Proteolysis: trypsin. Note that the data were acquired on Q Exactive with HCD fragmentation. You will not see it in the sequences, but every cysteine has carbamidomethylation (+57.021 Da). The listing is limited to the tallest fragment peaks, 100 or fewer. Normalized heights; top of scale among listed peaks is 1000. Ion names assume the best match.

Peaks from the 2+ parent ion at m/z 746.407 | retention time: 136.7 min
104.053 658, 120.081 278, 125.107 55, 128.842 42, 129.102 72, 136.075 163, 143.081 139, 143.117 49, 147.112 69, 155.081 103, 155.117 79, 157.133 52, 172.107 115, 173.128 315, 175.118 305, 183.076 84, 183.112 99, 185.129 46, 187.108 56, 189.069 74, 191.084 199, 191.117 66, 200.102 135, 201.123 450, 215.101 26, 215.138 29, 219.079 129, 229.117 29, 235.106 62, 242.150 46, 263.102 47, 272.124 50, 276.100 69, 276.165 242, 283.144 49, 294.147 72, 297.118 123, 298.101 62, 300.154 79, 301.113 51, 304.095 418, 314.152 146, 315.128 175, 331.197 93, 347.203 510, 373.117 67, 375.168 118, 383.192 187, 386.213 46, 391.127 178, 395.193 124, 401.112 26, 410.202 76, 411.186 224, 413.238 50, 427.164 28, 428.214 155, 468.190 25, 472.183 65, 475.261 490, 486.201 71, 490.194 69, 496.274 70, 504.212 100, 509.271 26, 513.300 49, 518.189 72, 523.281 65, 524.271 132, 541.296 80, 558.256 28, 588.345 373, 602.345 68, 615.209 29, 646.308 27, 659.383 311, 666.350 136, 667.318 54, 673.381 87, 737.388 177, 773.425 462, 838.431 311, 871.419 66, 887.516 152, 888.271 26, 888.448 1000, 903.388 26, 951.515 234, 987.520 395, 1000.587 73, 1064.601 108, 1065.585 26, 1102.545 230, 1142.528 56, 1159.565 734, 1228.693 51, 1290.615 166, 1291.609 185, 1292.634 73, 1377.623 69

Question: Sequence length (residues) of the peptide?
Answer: 14 residues in total.

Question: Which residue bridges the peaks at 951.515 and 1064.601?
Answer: The residue mass of leucine or isoleucine (L/I) is 113.084, which matches the gap of 113.086.

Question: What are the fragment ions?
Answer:
104.053 M immonium
129.102 y1-H2O
147.112 y1
172.107 a2
183.076 b2-NH3
200.102 b2
294.147 y2
297.118 b3-H2O
298.101 b3-NH3
300.154 ADL internal
315.128 b3
331.197 y3-CH4SO
395.193 y3
410.202 b4-H2O
411.186 b4-NH3
413.238 ADLL internal
428.214 b4
513.300 a5
523.281 b5-H2O
524.271 b5-NH3
541.296 b5
602.345 y6-CH4SO
666.350 y6
673.381 y7-CH4SO
737.388 y7
838.431 y8
887.516 y9-CH4SO
951.515 y9
1064.601 y10

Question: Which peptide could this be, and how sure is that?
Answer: QADLLITAGTITM(ox)K [0.90]; alternatively QADLIITAGTITM(ox)K [0.10]
I/L variants: identical fragment masses.

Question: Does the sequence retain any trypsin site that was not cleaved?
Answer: None present.

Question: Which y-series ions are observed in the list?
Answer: y1, y2, y3, y6, y7, y8, y9 and y10.